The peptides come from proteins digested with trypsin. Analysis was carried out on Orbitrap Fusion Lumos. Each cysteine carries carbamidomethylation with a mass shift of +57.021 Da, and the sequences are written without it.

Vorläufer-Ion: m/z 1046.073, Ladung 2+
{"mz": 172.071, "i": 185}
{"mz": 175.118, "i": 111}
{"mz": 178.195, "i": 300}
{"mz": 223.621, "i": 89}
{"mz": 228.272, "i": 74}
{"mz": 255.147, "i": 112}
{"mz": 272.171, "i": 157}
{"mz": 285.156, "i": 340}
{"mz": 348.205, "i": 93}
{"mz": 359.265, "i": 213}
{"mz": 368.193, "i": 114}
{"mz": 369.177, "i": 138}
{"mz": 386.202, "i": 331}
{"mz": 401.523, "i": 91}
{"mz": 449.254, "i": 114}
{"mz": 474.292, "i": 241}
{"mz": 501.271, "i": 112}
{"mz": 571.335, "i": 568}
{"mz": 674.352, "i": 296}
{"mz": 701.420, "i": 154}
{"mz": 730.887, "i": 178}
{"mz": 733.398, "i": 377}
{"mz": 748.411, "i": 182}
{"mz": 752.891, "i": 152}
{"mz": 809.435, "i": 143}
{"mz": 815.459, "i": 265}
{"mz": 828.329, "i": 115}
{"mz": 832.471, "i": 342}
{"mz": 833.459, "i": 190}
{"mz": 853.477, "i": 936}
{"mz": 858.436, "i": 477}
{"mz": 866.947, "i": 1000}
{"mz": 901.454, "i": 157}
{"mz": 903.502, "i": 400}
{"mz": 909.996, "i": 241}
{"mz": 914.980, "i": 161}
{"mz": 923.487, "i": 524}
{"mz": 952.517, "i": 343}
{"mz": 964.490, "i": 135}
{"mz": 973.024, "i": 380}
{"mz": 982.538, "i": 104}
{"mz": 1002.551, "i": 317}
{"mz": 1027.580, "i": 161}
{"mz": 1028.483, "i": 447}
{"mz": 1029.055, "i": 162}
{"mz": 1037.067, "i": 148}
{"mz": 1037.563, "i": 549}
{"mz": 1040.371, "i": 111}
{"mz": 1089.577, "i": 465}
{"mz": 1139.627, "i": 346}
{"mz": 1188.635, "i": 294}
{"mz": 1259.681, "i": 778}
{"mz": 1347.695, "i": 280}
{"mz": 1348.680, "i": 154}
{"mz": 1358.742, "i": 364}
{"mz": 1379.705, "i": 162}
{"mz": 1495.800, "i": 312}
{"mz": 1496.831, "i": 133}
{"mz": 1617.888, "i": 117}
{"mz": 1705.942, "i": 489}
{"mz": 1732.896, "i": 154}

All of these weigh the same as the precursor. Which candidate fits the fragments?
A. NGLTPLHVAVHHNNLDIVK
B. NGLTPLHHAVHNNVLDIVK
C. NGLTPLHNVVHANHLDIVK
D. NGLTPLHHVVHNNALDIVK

A.

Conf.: near certain, 99%
Fragment ions: 866.947 (b16++); 853.477 (y15++); 1259.681 (y11+); 1037.563 (precursor-NH3++); 923.487 (b17++); 1705.942 (y15+); 858.436 (b16-NH3++); 1089.577 (y9+); 903.502 (b9+); 973.024 (b18++); 733.398 (b7+); 1358.742 (y12+); 1139.627 (b11+); 952.517 (y8+); 832.471 (b8+); 285.156 (b3+); 386.202 (b4+); 1495.800 (y13+); 1188.635 (y10+); 815.459 (y7+); 474.292 (y4+); 359.265 (y3+); 172.071 (b2+); 748.411 (y13++); 914.980 (b17-NH3++); 1732.896 (b16+); 701.420 (y6+); 752.891 (b14++); 1037.067 (precursor-H2O++); 809.435 (b15++); 369.177 (b4-NH3+); 449.254 (internal-TPLH); 368.193 (b4-H2O+); 348.205 (internal-PLH)